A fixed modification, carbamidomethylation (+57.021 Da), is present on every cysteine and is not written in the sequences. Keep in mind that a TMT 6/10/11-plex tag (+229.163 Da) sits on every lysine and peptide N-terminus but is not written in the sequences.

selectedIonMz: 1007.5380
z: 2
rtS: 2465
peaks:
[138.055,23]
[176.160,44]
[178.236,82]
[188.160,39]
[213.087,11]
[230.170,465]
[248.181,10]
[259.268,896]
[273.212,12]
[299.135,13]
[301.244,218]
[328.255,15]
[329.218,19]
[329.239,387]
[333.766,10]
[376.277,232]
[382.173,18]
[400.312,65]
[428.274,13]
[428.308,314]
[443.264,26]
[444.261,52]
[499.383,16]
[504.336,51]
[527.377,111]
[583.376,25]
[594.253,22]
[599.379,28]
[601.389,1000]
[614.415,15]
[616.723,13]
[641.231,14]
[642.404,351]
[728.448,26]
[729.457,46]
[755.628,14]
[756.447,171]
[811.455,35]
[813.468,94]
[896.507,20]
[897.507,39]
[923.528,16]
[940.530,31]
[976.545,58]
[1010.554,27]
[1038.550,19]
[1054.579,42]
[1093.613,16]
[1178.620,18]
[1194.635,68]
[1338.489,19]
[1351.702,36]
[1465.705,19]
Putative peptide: VVVDNPSNM[+15.9949]PDPQK
Assignment confidence: firm, 99%
PTMs: oxidation on M9
Calculated mass: 2013.0607 Da
Cleavages seen: 11 of 13
From protein: Elongation factor 4 (lepA, P37949)
Species: Bacillus subtilis
Ion assignments: 213.087 (internal-PD); 230.170 (cleaved tag); 299.135 (internal-NPS); 301.244 (a1); 329.239 (b1); 376.277 (y1); 400.312 (a2); 428.308 (b2); 499.383 (a3); 504.336 (y2); 527.377 (b3); 583.376 (y3-H2O); 601.389 (y3); 642.404 (b4); 728.448 (a5); 756.447 (b5); 813.468 (y5); 896.507 (y6-CH4SO); 940.530 (b7); 1010.554 (y7-CH4SO); 1054.579 (b8); 1194.635 (y9-CH4SO)

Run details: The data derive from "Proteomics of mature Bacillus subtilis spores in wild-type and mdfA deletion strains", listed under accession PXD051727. Organism: Bacillus subtilis PY79. Conditions of this sample: strain: PY79; material: mature spores; extract: high pH reversed-phase peptide fraction; fraction: 3. Proteolytic enzyme: trypsin. Run on Orbitrap Fusion.